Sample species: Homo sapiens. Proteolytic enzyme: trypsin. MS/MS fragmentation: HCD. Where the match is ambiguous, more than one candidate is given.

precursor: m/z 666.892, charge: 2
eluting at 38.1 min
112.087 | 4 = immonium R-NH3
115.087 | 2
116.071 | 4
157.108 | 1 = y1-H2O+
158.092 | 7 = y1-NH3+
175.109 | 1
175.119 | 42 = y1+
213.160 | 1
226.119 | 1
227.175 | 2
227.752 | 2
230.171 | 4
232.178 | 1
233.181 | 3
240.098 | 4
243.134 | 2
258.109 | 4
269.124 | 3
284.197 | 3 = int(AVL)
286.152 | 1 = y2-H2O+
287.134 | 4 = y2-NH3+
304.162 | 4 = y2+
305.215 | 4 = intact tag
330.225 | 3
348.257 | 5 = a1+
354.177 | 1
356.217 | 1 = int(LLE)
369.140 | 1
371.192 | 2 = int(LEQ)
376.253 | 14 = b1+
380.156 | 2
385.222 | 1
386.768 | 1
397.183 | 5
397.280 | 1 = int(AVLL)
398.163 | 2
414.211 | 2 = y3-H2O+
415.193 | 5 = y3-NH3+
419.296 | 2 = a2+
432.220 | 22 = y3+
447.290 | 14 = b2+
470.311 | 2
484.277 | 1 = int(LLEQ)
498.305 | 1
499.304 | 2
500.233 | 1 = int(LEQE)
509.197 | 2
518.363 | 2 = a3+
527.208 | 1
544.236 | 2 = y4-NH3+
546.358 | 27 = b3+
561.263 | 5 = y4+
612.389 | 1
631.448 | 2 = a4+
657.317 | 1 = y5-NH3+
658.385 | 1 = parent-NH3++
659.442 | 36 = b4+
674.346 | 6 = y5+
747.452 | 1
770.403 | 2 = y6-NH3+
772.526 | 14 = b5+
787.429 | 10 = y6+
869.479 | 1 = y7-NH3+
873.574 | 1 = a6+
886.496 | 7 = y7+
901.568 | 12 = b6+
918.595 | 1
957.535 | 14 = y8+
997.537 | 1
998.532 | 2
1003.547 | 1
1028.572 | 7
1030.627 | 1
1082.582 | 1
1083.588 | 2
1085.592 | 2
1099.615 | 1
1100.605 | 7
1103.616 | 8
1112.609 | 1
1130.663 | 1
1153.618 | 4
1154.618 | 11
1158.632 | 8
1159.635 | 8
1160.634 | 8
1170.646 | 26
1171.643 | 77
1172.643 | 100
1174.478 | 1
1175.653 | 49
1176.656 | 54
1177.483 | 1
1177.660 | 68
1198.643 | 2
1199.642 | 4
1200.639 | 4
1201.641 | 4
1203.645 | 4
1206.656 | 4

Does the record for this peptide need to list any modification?
Yes, the peptide bears a TMTpro tag on the N-terminus.

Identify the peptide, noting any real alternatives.
(+304.21)-AAVLLEQER
Certainty: 0.99
Lower-ranked matches: none

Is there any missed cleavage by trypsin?
None were missed.